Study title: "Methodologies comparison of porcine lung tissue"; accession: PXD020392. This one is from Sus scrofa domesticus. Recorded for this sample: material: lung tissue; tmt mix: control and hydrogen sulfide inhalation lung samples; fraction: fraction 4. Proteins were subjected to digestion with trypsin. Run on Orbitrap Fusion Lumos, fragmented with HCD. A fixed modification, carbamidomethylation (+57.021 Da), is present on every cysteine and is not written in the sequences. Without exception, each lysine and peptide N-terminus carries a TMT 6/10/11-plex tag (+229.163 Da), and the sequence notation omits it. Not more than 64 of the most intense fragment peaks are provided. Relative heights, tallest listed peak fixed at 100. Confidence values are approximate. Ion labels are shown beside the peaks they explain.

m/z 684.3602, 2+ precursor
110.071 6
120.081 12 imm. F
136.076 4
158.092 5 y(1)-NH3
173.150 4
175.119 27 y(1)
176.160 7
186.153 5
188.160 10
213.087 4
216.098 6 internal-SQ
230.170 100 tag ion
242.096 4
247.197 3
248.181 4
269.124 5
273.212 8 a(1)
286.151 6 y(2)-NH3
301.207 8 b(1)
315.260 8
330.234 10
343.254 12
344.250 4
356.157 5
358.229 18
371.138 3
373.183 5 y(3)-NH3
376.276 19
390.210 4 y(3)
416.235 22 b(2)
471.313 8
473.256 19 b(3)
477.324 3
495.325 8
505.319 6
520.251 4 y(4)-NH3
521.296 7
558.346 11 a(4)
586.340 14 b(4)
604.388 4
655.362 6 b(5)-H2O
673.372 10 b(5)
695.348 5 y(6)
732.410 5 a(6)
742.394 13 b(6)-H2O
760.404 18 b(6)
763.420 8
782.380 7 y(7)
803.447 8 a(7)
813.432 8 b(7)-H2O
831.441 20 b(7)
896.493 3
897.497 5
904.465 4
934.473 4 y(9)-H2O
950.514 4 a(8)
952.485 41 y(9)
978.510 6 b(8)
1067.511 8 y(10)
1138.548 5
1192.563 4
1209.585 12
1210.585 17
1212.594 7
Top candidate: ADGISSAFSQR (firm, 99%)
Mods: only the fixed ones; Formula: C55[13C]4H95N16[15N]O20; Monoisotopic mass: 1366.7044 Da; Error: +1.1 ppm; Matched intensity: 64%; Cleavages seen: 9 of 10; Precursor neutral mass: 1366.706 Da; Order taken from the database: S9-Q10